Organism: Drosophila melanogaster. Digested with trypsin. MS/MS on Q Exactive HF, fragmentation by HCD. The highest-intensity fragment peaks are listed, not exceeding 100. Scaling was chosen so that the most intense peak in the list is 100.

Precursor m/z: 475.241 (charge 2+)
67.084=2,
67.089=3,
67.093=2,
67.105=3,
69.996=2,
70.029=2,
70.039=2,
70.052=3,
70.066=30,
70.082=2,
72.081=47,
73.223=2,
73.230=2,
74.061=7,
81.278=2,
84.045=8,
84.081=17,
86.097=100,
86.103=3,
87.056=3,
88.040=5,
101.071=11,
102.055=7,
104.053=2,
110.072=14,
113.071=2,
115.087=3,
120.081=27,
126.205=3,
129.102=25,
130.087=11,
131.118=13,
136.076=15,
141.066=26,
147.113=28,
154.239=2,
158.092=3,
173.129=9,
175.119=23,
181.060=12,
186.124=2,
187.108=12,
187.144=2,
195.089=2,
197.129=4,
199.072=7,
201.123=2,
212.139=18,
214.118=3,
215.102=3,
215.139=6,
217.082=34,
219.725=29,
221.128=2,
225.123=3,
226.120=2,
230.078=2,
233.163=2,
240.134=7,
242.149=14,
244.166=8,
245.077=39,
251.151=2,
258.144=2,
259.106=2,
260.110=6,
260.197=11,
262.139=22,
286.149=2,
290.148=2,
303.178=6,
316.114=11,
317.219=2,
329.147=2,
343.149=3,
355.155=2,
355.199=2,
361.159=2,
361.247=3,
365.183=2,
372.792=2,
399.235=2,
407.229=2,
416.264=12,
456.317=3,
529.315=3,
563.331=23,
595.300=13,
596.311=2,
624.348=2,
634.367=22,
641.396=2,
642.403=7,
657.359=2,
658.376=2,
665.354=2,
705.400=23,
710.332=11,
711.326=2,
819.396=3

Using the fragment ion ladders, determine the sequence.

Given a precursor m/z of 475.241 and a charge of 2+, the neutral mass equals 948.467 Da.

The y ions, taken from the C-terminus, build up from water plus a proton (19.018):
y1 175.119: +156.101 = R
y2 303.178: +128.059 = Q
y3 416.264: +113.086 = L/I
y4 563.331: +147.067 = F
y5 634.367: +71.036 = A
y6 705.400: +71.033 = A
Interval from the last y ion to the full peptide (MH+): 244.07 = maybe D + E, or M(+15.99) + P; order not shown

b-ion ladder, read starting at the N-terminus, from a single proton (1.007):
b2 245.077: +244.070 = maybe D + E, or M(+15.99) + P; order not shown
b3 316.114: +71.037 = A

Sequence with mass gaps: {244.070}AAFLQR. L stands for leucine or isoleucine, which have the same mass.

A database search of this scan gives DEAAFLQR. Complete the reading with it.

244.070 = DE (calculated 244.070)
The peptide's calculated mass is 948.466 Da.

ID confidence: 0.99
Fragment assignments: imm. E-H2O 84.045, imm. L/I 86.097, a1 88.040, imm. Q 101.071, imm. E 102.055, imm. F 120.081, y1-NH3 158.092, y1 175.119, a2 217.082, b2 245.077, y2-NH3 286.149, internal AAF 290.148, y2 303.178, b3 316.114, y3-NH3 399.235, y3 416.264, y4 563.331, y5 634.367, y6 705.400